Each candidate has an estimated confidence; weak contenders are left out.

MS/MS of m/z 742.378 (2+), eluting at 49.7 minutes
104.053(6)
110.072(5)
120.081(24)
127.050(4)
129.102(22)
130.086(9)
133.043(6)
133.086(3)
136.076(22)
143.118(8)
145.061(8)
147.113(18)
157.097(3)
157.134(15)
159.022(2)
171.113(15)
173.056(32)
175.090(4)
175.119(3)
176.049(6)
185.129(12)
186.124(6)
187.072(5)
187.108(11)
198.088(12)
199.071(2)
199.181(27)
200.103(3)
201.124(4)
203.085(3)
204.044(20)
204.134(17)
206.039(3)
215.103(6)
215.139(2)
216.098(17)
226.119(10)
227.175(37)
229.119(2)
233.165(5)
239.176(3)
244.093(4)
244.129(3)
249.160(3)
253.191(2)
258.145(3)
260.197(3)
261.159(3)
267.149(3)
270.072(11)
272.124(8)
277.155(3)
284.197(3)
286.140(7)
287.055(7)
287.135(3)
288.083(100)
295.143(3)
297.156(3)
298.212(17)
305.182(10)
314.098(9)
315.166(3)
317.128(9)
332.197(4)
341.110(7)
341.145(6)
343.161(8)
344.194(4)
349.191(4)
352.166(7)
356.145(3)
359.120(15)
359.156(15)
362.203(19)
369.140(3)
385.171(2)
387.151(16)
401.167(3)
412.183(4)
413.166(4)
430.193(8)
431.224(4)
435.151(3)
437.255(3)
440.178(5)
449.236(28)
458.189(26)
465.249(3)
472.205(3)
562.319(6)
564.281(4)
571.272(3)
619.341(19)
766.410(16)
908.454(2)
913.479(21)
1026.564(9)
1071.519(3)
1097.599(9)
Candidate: DGDVAIFFGLSGTGK
P(correct): 99%
PTMs: none | Molecular formula: C67H102N16O22 | Bonds covered: 13 of 14 | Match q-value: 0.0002 | Residues whose order the peaks leave open: D1-G2
Peak identities: {"imm F": 120.081, "y1-H2O+": 129.102, "y1-NH3+": 130.086, "internal VA-CO": 143.118, "a2+": 145.061, "y1+": 147.113, "internal AI-CO": 157.134, "internal VA": 171.113, "b2+": 173.056, "internal AI": 185.129, "y2-H2O+": 186.124, "y2-NH3+": 187.108, "internal GTG-H2O": 198.088, "internal LS": 201.124, "y2+": 204.134, "internal DV": 215.103, "internal GTG": 216.098, "internal IF-CO": 233.165, "internal GLS": 258.145, "internal IF": 261.159, "internal FF-CO": 267.149, "b3-H2O+": 270.072, "internal GDV": 272.124, "internal VAI": 284.197, "internal DVA": 286.140, "b3+": 288.083, "internal FF": 295.143, "y3+": 305.182, "internal GLSG": 315.166, "internal AIF": 332.197, "internal GDVA": 343.161, "y4-H2O+": 344.194, "internal FFG": 352.166, "a4+": 359.156, "y4+": 362.203, "b4-H2O+": 369.140, "b4+": 387.151, "a5+": 430.193, "y5-H2O+": 431.224, "b5-H2O+": 440.178, "y5+": 449.236, "b5+": 458.189, "internal IFFG": 465.249, "y6+": 562.319, "b6+": 571.272, "y7+": 619.341, "y8+": 766.410, "y9+": 913.479, "y10+": 1026.564, "y11+": 1097.599}

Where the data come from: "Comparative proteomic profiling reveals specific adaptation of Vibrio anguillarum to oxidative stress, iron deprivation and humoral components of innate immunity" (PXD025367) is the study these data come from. The sample was taken from Vibrio anguillarum. enzyme=trypsin. For these measurements the instrument was Q Exactive and fragmentation was done by HCD.